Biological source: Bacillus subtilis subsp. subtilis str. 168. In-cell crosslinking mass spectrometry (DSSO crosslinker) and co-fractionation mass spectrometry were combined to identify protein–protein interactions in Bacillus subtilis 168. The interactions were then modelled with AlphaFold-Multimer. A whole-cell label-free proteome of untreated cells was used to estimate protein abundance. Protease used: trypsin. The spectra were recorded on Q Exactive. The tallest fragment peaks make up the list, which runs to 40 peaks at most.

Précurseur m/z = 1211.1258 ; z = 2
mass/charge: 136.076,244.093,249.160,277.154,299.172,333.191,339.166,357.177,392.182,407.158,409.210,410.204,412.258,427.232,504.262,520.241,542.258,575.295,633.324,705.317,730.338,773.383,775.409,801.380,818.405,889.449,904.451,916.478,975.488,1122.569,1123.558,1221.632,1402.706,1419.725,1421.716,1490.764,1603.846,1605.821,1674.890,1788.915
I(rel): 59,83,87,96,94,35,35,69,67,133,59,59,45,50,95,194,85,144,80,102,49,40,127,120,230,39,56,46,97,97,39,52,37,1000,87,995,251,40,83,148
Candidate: IYDQLNAIAPTVFAESLAGNWK
Conf.: 99%
Could also be: none close
Elemental formula: C112H169N27O33; Precursor mass error: -0.2 ppm; Cleavages seen: 16 of 21; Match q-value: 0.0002; Organism: Bacillus subtilis; Precursor neutral mass: 2420.237 Da; Order taken from the database: I1-Y2, P10-T11, S16-L17, G19-N20, W21-K22
Peak assignments:
333.191 y2
504.262 y4
575.295 y5
775.409 y7
904.451 y8
975.488 y9
1122.569 y10
1221.632 y11
1419.725 y13
1490.764 y14
1603.846 y15
1674.890 y16
1788.915 y17
277.154 b2
392.182 b3
520.241 b4
633.324 b5
818.405 b7
1402.706 y13-NH3
730.338 b6-NH3
801.380 b7-NH3
249.160 a2
244.093 internal-DQ
299.172 internal-LNA
357.177 internal-DQL
407.158 internal-YDQ
412.258 internal-LNAI
427.232 internal-QLNA
136.076 immonium Y